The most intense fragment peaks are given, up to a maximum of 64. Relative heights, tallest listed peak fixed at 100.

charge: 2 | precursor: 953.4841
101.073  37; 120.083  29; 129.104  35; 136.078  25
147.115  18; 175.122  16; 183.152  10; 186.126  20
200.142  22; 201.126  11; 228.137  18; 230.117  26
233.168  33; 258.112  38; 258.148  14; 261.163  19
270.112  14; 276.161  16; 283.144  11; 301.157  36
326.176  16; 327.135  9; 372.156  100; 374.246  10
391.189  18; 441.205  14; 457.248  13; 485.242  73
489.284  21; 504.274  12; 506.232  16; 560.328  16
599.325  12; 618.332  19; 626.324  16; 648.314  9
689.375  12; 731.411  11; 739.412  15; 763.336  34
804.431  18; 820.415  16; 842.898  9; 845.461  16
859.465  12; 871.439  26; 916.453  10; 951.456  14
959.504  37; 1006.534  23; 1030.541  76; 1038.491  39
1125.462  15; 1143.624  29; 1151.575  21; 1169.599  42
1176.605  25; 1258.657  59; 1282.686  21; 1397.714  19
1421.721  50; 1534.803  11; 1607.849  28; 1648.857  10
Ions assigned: 101.07 a1 | 136.08 immonium Y | 175.12 y1 | 200.14 internal NL-CO | 228.14 internal NL | 230.12 a2 | 258.11 b2 | 372.16 b3 | 457.25 a4 | 485.24 b4 | 489.28 y4 | 506.23 internal NLYD | 618.33 y5 | 731.41 y6 | 763.34 b6 | 845.46 y7 | 959.50 y8 | 1030.54 y9 | 1143.62 y10 | 1258.66 y11 | 1421.72 y12 | 1534.80 y13 | 1648.86 y14
Shortlist: {"[Carbamidomethyl]-AENLYDIANNLESNLR": 0.70}

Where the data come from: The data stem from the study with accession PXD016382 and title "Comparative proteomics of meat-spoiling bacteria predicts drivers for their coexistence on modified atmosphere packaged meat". Sample details: material: bacterial cells; medium: meat simulation medium; time: exponential growth phase. The peptides come from proteins digested with trypsin. Setup: Q Exactive HF-X, HCD.